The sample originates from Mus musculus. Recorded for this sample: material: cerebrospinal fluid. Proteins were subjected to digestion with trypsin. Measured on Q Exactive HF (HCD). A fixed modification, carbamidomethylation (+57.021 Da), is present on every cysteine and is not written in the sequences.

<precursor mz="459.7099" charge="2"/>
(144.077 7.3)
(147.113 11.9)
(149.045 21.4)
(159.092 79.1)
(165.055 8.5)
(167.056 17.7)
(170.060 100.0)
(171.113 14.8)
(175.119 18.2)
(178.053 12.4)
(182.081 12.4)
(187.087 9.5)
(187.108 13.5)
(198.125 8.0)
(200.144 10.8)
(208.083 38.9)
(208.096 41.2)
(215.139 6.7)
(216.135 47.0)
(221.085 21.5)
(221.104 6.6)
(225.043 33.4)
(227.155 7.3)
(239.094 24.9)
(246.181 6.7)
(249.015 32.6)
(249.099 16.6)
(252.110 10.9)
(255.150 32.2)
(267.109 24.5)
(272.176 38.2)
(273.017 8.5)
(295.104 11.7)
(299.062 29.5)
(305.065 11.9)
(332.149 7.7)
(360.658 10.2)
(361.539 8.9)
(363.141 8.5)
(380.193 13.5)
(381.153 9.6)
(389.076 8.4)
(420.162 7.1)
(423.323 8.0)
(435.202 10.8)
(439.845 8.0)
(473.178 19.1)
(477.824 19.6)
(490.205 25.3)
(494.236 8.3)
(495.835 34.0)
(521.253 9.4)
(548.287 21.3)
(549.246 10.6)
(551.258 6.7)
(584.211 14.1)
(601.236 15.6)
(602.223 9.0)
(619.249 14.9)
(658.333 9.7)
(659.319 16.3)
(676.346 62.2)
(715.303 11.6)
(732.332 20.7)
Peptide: WIEHNGY (0.85)
Elemental formula: C43H55N11O12
Share of listed intensity explained: 25%
Backbone bonds with an ion: 4 of 6
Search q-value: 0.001
Protein match: Retinol-binding protein 4 (Rbp4, Q00724)
Organism: Mus musculus
Measured neutral mass: 917.405 Da
Specificity: one end was not made by the enzyme
Order taken from the database: H4-G6
Fragment annotation: 182.081 y1+, 490.205 y4+, 619.249 y5+, 732.332 y6+, 473.178 y4-NH3+, 601.236 y5-H2O+, 602.223 y5-NH3+, 715.303 y6-NH3+, 332.149 b5-NH3++, 360.658 b6-NH3++, 272.176 a2+, 363.141 int(EHN-H2O), 380.193 int(IEH), 381.153 int(EHN), 494.236 int(IEHN), 159.092 W immonium